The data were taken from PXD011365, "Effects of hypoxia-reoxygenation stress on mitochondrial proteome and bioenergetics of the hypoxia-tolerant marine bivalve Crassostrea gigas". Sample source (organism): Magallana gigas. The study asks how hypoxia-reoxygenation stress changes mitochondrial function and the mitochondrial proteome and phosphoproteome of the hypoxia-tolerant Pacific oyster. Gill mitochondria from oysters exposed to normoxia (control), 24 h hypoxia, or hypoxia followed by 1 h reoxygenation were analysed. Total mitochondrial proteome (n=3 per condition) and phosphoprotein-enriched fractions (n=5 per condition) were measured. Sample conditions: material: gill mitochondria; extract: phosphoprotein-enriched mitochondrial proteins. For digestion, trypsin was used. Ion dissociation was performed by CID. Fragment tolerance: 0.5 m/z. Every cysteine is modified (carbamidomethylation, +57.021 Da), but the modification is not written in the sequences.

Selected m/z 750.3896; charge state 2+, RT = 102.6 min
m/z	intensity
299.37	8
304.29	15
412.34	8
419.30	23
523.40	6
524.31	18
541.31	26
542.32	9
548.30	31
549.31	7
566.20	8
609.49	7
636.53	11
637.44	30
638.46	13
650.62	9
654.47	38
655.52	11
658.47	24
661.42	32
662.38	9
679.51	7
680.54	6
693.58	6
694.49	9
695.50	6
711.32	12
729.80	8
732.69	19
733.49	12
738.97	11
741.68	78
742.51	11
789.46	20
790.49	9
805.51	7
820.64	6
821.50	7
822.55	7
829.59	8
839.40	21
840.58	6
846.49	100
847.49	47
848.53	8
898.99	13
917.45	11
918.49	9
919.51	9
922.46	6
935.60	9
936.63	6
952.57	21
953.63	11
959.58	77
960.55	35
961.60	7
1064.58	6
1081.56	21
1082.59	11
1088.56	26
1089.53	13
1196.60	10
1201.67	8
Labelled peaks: 304.29 y2 +ER, 419.30 y3 +D, 548.30 y4 +E, 661.42 y5 +L, 789.46 y6 +Q, 846.49 y7 +G, 959.58 y8 +L, 1088.56 y9 +E, 1201.67 y10 +L, 658.47 y11++ +N, 299.37 b3 +ALN, 412.34 b4 +L, 541.31 b5 +E, 654.47 b6 +L, 839.40 b8 +GQ, 952.57 b9 +L, 1081.56 b10 +E, 1196.60 b11 +D, 829.59 y7-NH3, 523.40 b5-H2O, 524.31 b5-NH3, 636.53 b6-H2O, 637.44 b6-NH3, 693.58 b7-H2O, 694.49 b7-NH3, 821.50 b8-H2O, 822.55 b8-NH3, 935.60 b9-NH3, 1064.58 b10-NH3, 741.68 prec-H2O++, 542.32 b5 M+1, 549.31 y4 M+1, 638.46 b6-NH3 M+1, 655.52 b6 M+1, 662.38 y5 M+1, 790.49 y6 M+1, 840.58 b8 M+1, 847.49 y7 M+1, 936.63 b9-NH3 M+1, 953.63 b9 M+1, 960.55 y8 M+1, 1082.59 b10 M+1, 1089.53 y9 M+1
Sequence: ALNLELGQLEDER
ID confidence: 0.99
Modifications: none; Theoretical neutral mass: 1498.7627 Da; Error: +1.3 ppm; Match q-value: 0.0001; Taxon: Magallana gigas; Precursor neutral mass: 1498.765 Da